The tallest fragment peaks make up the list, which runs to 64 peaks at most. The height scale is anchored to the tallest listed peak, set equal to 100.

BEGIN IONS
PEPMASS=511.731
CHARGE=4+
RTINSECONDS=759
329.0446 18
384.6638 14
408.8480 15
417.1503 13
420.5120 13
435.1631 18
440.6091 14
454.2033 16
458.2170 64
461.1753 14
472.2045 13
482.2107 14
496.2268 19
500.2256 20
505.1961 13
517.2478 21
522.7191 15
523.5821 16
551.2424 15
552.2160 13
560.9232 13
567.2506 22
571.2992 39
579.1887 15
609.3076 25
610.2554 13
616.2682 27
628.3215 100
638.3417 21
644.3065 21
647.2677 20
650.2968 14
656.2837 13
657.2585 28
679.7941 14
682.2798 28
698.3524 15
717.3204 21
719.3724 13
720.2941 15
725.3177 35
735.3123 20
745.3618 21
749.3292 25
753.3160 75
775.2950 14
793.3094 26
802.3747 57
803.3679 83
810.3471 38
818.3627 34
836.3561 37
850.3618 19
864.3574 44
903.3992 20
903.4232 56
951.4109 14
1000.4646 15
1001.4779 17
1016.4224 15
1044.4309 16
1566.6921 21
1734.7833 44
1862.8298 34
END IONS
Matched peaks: [(458.22, "y3"), (522.72, "b9++"), (571.30, "y4"), (628.32, "y5"), (802.37, "y6"), (903.42, "y7"), (1000.46, "y8"), (1044.43, "b9"), (1566.69, "y13"), (1862.83, "y16-H2O")]
Sequences that fit: {"YQGEHKDDAPTC(pam)GIC(pam)HK": "high, 90%"}
Modified residues: propionamide on C12 and propionamide on C15 | Elemental formula: C85H130N26O29S2 | Calculated mass: 2042.8938 Da | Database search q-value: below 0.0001 | Organism: Homo sapiens | Observed mass: 2042.895 Da | Order not shown by the fragments: Y1-E4, H5-A9, C15-K17

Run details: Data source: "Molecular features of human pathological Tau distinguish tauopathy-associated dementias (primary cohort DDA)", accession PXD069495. Sample from Homo sapiens. Conditions of this sample: material: cerebral cortex; clinical group: chronic traumatic encephalopathy; extract: sarkosyl-insoluble fraction. For digestion, trypsin was used. Instrument | timsTOF Pro.